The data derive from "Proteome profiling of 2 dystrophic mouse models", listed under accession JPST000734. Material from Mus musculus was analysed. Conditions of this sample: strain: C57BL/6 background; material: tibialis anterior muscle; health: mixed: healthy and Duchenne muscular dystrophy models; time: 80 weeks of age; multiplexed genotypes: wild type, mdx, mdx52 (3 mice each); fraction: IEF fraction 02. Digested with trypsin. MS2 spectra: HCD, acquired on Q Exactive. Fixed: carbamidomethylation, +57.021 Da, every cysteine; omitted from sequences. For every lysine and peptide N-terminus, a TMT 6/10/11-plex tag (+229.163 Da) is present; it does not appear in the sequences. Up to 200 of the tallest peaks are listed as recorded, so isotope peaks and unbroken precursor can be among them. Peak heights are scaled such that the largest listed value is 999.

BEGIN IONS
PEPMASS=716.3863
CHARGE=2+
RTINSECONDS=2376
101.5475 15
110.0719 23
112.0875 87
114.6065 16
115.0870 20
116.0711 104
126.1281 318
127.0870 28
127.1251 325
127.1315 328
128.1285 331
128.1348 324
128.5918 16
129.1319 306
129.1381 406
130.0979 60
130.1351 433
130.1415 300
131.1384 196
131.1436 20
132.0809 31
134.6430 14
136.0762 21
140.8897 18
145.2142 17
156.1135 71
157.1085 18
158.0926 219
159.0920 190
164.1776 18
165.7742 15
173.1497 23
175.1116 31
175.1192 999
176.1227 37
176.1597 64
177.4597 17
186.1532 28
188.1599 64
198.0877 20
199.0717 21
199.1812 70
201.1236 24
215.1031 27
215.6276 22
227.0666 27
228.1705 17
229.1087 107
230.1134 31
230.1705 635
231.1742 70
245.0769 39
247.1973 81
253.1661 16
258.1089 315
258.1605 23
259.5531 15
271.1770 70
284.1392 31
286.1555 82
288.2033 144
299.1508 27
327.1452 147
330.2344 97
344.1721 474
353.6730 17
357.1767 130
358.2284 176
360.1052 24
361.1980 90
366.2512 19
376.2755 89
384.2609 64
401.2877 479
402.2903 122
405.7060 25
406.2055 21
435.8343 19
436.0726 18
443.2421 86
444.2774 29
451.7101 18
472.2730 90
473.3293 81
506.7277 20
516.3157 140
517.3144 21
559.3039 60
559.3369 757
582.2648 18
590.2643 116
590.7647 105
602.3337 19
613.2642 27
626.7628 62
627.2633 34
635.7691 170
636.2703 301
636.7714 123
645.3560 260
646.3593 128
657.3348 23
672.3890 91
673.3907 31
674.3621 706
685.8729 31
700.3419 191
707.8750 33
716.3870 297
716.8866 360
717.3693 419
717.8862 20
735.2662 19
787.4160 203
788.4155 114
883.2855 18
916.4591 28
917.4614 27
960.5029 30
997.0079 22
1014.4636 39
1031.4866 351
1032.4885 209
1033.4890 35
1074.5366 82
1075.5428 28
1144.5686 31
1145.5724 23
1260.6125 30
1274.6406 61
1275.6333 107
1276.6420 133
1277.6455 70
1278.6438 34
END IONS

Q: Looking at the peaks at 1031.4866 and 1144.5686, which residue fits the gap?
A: The spacing of 113.0820 matches leucine or isoleucine (L/I), whose residue mass is 113.0841.

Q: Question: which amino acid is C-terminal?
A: Residue: arginine (R).

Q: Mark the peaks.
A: y1 +R = 175.12; y2 +I = 288.20; y3 +L = 401.29; y4 +D = 516.32; y5 +E = 645.36; y8 +SLD = 960.50; y9 +N = 1074.54; b1 +Q = 358.23; b2 +N = 472.27; b3 +S = 559.30; b4 +L = 672.39; b5 +D = 787.42; b6 +E = 916.46; b7 +D = 1031.49; b8 +L = 1144.57; y1-H2O = 157.11; y1-NH3 = 158.09; y2-NH3 = 271.18; y3-NH3 = 384.26; b7-NH3 = 1014.46; a1 = 330.23; a2 = 444.28; precursor-NH3^2 = 707.88; precursor^2 = 716.39; DED internal = 360.11; imm(R-NH3) = 112.09; whole tag = 230.17; reporter = 126.13; reporter = 127.13; reporter = 127.13; reporter = 128.13; reporter = 128.13; reporter = 129.13; reporter = 129.14; reporter = 130.14; reporter = 130.14; reporter = 131.14; reporter = 131.14; y1 iso1 = 176.12; whole tag iso1 = 231.17; y3 iso1 = 402.29; y4 iso1 = 517.31; y5 iso1 = 646.36; b4 iso1 = 673.39; precursor^2 iso1 = 716.89; b5 iso1 = 788.42; b6 iso1 = 917.46; b7 iso1 = 1032.49; b7 iso2 = 1033.49; y9 iso1 = 1075.54; b8 iso1 = 1145.57

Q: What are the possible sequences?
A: QNSLDEDLIR
Conf.: high

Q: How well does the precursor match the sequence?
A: The deviation from the calculated m/z of 716.3857 is +0.9 ppm.

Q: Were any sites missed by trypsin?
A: The peptide contains none.

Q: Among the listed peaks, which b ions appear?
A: b1, b2, b3, b4, b5, b6, b7 and b8.

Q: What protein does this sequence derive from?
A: Ubiquitin-like modifier-activating enzyme 1 (Uba1, Q02053), residues 375 to 384.